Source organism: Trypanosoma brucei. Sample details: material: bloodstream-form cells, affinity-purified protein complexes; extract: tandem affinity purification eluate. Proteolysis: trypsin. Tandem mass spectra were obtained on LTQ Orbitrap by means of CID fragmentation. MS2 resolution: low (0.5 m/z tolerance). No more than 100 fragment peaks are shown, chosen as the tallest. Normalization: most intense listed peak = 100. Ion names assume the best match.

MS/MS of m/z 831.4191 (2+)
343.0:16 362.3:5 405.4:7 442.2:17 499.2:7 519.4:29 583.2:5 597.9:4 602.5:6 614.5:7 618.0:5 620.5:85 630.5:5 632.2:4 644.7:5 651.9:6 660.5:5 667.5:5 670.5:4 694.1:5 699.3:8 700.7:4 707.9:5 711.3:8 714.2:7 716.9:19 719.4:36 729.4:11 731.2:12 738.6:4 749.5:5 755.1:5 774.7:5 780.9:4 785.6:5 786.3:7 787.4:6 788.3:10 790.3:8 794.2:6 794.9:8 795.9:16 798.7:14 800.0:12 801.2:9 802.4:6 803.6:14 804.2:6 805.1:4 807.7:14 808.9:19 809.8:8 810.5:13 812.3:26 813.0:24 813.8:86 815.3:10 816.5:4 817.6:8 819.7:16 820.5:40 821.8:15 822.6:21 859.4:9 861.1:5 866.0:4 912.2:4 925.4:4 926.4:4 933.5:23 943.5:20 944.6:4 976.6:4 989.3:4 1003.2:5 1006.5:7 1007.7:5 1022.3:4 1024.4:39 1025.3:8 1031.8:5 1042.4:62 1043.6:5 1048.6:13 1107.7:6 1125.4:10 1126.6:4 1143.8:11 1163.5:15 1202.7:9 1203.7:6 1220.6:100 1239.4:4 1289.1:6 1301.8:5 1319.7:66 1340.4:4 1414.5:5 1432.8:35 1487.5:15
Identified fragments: 343.0 [b3]; 405.4 [y3]; 442.2 [b4]; 499.2 [b5]; 519.4 [y4]; 614.5 [b6]; 620.5 [y5]; 711.3 [b7-H2O]; 716.9 [y13²⁺]; 719.4 [y6]; 729.4 [b7]; 820.5 [y7]; 822.6 [prec-H2O²⁺]; 926.4 [b9-NH3]; 933.5 [y8]; 943.5 [b9]; 944.6 [b9 13C]; 1042.4 [b10]; 1043.6 [b10 13C]; 1048.6 [y9]; 1126.6 [b11-NH3]; 1143.8 [b11]; 1163.5 [y10]; 1220.6 [y11]; 1319.7 [y12]; 1432.8 [y13]
Putative peptide: TQIVGDDLTVTNTER - 99%
Modified residues: none; Calculated monoisotopic mass: 1660.8268 Da; Mass error: -1.9 ppm; Explained intensity: 50%; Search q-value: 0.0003; Species: Trypanosoma brucei; Order taken from the database: T1-Q2, T13-R15